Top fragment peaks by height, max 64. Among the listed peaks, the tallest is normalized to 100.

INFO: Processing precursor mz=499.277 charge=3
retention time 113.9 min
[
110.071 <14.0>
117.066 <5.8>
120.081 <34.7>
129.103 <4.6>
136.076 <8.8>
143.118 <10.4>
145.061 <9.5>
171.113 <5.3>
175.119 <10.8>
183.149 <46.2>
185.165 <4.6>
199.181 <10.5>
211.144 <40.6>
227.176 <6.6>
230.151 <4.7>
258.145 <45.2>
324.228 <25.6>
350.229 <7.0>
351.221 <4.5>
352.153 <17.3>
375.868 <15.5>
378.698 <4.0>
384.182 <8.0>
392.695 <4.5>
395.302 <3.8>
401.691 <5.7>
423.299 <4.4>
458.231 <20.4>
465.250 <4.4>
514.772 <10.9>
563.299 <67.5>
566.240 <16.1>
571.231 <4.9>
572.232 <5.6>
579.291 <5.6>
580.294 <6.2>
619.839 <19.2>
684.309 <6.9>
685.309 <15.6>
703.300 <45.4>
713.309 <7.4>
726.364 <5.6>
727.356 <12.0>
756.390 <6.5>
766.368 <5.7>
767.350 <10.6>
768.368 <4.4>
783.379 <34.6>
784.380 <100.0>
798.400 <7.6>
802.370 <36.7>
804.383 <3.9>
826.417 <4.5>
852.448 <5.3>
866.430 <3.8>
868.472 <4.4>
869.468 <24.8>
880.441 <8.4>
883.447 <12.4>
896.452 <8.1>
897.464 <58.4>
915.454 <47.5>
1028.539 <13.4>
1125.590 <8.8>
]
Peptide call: SGILPILVHC(mmts)LER
Estimated probability: 99%
Lower-ranked matches: -
PTMs: methylthio (MMTS) blocking on C10 | Share of listed intensity explained: 42% | Bond coverage: 9 of 12 | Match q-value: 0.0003 | From protein: Karyopherin subunit alpha 4 (Kpna4, F7FQB8) | Protein positions: 213-225 | Species: Rattus norvegicus | Observed mass: 1494.809 Da | Order not shown by the fragments: S1-G2, C10-E12
Peak labels:
* 110.07 = imm(H)
* 117.07 = a2
* 145.06 = b2
* 175.12 = y1
* 230.15 = a3
* 258.15 = b3
* 324.23 = internal-ILP
* 352.15 = y5++
* 401.69 = y6++
* 423.30 = internal-PILV
* 458.23 = y7++
* 514.77 = y8++
* 563.30 = y9++
* 566.24 = y4
* 619.84 = y10++
* 703.30 = y5
* 802.37 = y6
* 915.45 = y7
* 1028.54 = y8
* 1125.59 = y9

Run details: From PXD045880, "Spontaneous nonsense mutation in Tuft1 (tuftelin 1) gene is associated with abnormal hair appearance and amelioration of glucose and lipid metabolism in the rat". Taxon: Rattus norvegicus. Sample conditions: strain: BXH6 recombinant inbred; material: liver; genotype: wild type. Digestion of the proteins employed trypsin. The measurements used Orbitrap Exploris 480 as the mass spectrometer and HCD for fragmentation.